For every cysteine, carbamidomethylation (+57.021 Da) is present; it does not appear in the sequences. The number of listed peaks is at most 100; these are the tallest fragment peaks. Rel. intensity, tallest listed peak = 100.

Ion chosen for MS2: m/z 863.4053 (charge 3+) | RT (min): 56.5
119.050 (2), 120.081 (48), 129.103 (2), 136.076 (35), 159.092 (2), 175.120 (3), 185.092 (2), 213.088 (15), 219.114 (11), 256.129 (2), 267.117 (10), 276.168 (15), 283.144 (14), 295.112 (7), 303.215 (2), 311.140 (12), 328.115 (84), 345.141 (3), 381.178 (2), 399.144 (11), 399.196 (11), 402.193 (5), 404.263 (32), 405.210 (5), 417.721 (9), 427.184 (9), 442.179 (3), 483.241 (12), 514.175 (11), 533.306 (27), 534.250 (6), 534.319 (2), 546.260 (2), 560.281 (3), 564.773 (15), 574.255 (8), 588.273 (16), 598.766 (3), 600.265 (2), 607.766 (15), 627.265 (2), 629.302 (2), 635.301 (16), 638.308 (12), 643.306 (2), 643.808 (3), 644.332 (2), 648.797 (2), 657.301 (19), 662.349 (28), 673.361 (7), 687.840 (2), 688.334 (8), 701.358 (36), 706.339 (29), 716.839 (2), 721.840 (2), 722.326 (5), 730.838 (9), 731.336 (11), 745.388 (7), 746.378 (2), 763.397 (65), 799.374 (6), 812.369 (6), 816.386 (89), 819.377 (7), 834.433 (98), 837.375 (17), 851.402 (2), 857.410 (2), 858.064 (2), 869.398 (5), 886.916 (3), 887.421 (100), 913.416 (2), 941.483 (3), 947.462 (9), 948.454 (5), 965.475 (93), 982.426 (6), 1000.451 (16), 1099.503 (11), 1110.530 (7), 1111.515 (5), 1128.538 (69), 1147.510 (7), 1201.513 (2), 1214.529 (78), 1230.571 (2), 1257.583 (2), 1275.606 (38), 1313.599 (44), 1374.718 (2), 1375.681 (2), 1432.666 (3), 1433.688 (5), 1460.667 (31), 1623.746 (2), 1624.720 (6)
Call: RMNWIDAPDDVFYMATEETRK
Assignment confidence: near certain
Monoisotopic mass: 2587.1835 Da
Precursor mass error: +4.1 ppm
Cleavages seen: 16 of 20
Fragment annotation:
  120.081 imm. F
  129.103 y1-H2O
  136.076 imm. Y
  159.092 imm. W
  185.092 int PD-CO
  213.088 int PD
  267.117 int YM-CO
  283.144 int FY-CO
  295.112 int YM
  303.215 y2
  311.140 int FY
  328.115 int PDD
  402.193 b3
  404.263 y3
  417.721 y7(2+)
  427.184 int PDDV
  442.179 int FYM
  483.241 y8(2+)
  533.306 y4
  560.281 a4
  564.773 y9(2+)
  574.255 int PDDVF
  588.273 b4
  598.766 b10-H2O(2+)
  607.766 b10(2+)
  629.302 y10-H2O(2+)
  638.308 y10(2+)
  644.332 y5-H2O
  657.301 b11(2+)
  662.349 y5
  673.361 a5
  687.840 y11(2+)
  701.358 b5
  722.326 b12-NH3(2+)
  730.838 b12(2+)
  731.336 b12(2+)+i
  745.388 y6-H2O
  763.397 y6
  812.369 b13(2+)
  816.386 b6
  834.433 y7
  851.402 y14(2+)
  886.916 y15(2+)
  887.421 b7
  913.416 b15(2+)
  947.462 y8-H2O
  948.454 y8-NH3
  965.475 y8
  1099.503 b9
  1110.530 y9-H2O
  1111.515 y9-NH3
  1128.538 y9
  1214.529 b10
  1275.606 y10
  1313.599 b11
  1432.666 a12
  1460.667 b12

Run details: The sample derives from Homo sapiens. Protein digestion was performed with trypsin. Fragmentation method: HCD.